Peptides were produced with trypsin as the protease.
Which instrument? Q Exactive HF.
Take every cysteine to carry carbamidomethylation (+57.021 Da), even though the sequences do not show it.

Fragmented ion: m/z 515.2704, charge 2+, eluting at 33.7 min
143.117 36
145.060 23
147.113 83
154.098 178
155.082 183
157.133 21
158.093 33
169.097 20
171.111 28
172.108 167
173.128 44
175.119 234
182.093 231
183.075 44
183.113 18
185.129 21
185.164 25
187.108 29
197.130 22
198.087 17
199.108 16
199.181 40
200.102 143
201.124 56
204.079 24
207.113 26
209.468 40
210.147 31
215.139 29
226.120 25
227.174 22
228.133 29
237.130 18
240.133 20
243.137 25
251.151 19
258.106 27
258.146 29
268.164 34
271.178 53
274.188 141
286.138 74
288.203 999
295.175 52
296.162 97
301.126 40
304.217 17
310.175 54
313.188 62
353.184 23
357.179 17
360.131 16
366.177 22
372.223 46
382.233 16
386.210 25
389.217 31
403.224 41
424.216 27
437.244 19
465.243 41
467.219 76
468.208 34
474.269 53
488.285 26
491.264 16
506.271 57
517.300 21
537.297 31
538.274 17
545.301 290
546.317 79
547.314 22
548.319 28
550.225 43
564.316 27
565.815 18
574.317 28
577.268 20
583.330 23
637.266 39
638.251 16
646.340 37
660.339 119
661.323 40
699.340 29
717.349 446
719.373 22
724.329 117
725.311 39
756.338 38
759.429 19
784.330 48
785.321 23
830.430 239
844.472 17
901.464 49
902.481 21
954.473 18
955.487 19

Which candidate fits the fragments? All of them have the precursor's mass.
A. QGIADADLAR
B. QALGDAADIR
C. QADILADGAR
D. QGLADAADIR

The answer is B. Tally of matched b and y ions: 5 for A, 11 for B, 4 for C and 7 for D.

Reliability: 99%
Identified fragments: {"internal LG-CO": 143.117, "internal AL-CO": 157.133, "y1-NH3": 158.093, "internal LG": 171.111, "a2": 172.108, "y1": 175.119, "b2-H2O": 182.093, "b2-NH3": 183.075, "internal AL": 185.129, "b2": 200.102, "internal DAA": 258.106, "y2-NH3": 271.178, "internal LGD": 286.138, "y2": 288.203, "b3-H2O": 295.175, "b3-NH3": 296.162, "b3": 313.188, "b4-NH3": 353.184, "y3-NH3": 386.210, "y3": 403.224, "b5-H2O": 467.219, "b5-NH3": 468.208, "y4": 474.269, "precursor-H2O^2": 506.271, "y5": 545.301, "y6": 660.339, "y7-H2O": 699.340, "y7": 717.349, "b8-H2O": 724.329, "b8-NH3": 725.311, "y8": 830.430, "y9": 901.464}